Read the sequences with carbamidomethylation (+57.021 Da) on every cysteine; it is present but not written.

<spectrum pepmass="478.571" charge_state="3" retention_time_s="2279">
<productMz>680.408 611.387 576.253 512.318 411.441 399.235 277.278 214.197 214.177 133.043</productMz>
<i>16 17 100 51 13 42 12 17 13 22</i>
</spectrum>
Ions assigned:
mz,ion
576.25,y5+
512.32,b4+
399.24,b3+
133.04,Imm-C(cam)
611.39,b5+
680.41,b6-H2O+
Match: RLEIVSCPSCGR (prob. 90%)
Mods: only the fixed ones
Chemical formula: C57H100N20O19S2
Bonds covered: 4 of 11
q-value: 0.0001
Order not shown by the fragments: R1-E3, S6-C7, P8-R12

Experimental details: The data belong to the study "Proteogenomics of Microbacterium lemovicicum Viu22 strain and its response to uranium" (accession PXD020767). Species of origin: Microbacterium sp. LEw-1055. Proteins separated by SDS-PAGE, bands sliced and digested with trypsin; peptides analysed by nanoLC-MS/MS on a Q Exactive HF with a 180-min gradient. The sample: strain: Viu22. The proteins were cleaved with trypsin. Instrument = Q Exactive HF.